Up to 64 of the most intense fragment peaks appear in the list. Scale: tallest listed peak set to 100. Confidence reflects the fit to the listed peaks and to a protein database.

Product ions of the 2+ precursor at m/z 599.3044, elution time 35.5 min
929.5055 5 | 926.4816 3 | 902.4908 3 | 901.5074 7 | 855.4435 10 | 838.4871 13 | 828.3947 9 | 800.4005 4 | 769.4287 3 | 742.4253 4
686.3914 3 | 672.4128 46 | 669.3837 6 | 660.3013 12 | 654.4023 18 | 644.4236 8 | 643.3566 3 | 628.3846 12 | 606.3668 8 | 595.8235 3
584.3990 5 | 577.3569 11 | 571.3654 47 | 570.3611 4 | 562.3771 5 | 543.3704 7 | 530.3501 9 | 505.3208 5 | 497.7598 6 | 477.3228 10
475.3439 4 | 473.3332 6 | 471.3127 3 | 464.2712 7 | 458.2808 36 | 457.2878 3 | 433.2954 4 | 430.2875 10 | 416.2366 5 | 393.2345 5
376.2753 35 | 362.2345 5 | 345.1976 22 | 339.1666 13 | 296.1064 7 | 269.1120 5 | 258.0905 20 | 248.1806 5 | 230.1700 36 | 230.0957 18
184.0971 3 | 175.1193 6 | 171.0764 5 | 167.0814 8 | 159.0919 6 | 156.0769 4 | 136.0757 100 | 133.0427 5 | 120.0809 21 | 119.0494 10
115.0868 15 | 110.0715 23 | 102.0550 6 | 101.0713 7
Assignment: (+229.16)-DLLTPC(+57.02)YS, strong
Modifications: a TMT 6/10/11-plex tag on the N-terminus and carbamidomethylation on C6
Elemental formula: C50[13C]4H85N10[15N]O17S
Calculated mass: 1196.5950 Da
Error: -0.6 ppm
Share of listed intensity explained: 44%
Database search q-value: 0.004
From protein: Beta-hexosaminidase subunit beta (HEXB, P07686)
Location: 304-311
Species: Homo sapiens
Precursor neutral mass: 1196.594 Da
Peak annotations: 136.0757 (immonium Y); 571.3654 (b3); 672.4128 (b4); 458.2808 (b2); 230.1700 (tag ion); 345.1976 (b1); 654.4023 (b4-H2O); 430.2875 (a2); 543.3704 (a3); 269.1120 (y2); 133.0427 (immonium C(cam))

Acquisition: The specimen is from Homo sapiens. Quantitative proteomics comparing synovial tissue from rheumatoid arthritis and osteoarthritis patients undergoing joint replacement. Patient samples were pooled into three groups per disease, TMT-labelled, combined into one multiplex and fractionated by high pH reversed phase; each run is one fraction of the mixed sample. The sample was digested using trypsin. These are HCD spectra acquired on Q Exactive.